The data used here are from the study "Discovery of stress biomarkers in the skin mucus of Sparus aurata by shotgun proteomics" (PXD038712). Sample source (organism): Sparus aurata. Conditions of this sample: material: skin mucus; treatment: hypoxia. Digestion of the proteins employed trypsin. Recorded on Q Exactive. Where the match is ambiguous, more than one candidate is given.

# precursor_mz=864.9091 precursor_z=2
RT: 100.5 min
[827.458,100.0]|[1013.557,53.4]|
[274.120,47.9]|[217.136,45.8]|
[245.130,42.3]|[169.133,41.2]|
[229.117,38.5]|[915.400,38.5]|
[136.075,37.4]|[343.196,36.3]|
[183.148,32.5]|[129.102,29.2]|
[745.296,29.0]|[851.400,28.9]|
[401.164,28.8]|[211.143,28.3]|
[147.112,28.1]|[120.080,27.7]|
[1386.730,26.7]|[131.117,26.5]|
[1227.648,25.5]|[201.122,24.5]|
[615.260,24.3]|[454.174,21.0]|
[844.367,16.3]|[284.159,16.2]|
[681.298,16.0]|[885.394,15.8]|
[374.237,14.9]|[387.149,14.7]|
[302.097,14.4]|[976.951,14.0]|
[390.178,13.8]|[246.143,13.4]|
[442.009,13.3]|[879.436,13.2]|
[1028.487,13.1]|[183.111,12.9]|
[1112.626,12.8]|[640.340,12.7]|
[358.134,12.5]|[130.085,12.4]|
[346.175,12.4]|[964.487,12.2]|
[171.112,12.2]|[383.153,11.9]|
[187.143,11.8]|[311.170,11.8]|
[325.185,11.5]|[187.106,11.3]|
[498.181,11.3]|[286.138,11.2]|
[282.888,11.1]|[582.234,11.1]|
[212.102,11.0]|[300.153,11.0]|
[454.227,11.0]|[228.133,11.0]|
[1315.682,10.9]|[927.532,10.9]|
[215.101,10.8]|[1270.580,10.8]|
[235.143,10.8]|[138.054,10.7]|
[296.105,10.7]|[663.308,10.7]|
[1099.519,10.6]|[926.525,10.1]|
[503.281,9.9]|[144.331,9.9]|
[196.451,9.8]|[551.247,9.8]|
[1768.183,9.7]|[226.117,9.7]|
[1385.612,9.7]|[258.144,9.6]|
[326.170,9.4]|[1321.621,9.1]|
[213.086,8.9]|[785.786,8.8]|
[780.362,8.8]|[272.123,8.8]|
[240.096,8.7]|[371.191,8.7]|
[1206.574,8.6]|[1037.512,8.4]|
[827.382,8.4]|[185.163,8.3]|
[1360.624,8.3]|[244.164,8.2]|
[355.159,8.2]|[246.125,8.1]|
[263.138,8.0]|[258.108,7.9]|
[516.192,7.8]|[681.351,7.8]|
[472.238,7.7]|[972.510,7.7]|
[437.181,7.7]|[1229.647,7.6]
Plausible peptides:
#1 LMVDGNAIAVYQC[Carbamidomethyl]M[Oxidation]K | 99%
Modified residues: carbamidomethylation on C13 and oxidation on M14
Elemental formula: C73H121N19O23S3
Precursor mass error: -0.5 ppm
Bond coverage: 11 of 14
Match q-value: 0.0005
From protein: Glyceraldehyde-3-phosphate dehydrogenase (GAPDHS, A0A671WFH9)
Position in protein: 66-80
Peak labels:
mz,ion
129.102,y1-H2O
130.085,y1-NH3
136.075,immonium Y
147.112,y1
217.136,a2
245.130,b2
390.178,y3-CH4SO
454.174,y3
582.234,y4
681.298,y5-CH4SO
745.296,y5
780.362,y6-CH4SO
844.367,y6
851.400,y7-CH4SO
915.400,y7
964.487,y8-CH4SO
1028.487,y8
1099.519,y9
1270.580,y11
1321.621,y12-CH4SO
1385.612,y12